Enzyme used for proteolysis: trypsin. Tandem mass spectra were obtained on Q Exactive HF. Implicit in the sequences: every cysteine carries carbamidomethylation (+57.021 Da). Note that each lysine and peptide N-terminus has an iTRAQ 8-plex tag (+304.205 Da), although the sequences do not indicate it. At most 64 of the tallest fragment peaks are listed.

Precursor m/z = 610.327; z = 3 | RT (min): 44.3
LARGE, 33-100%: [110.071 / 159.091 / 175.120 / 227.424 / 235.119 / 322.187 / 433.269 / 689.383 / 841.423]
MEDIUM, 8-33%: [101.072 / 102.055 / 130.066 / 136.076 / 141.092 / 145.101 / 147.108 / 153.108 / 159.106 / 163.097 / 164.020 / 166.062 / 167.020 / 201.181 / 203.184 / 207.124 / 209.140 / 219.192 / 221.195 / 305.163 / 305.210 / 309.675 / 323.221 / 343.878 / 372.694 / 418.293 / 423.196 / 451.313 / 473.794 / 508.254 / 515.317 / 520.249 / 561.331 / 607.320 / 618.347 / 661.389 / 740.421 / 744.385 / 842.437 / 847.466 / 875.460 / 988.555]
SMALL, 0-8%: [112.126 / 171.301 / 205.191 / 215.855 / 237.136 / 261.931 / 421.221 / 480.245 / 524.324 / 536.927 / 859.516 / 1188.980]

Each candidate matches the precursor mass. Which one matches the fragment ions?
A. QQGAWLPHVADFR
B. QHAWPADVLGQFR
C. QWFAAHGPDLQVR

A, namely QQGAWLPHVADFR.

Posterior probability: 0.99
Identified fragments: 101.072 (imm(Q)); 110.071 (imm(H)); 159.091 (imm(W)); 175.120 (y(1)); 207.124 (internal-PH-28); 209.140 (internal-HV-28); 235.119 (internal-PH); 237.136 (internal-HV); 305.163 (y(2)-17); 322.187 (y(2)); 372.694 (y(6)^2); 421.221 (y(7)^2); 433.269 (b(1)); 508.254 (y(4)); 520.249 (internal-PHVAD); 561.331 (b(2)); 607.320 (y(5)); 618.347 (b(3)); 689.383 (b(4)); 744.385 (y(6)); 841.423 (y(7)); 875.460 (b(5)); 988.555 (b(6))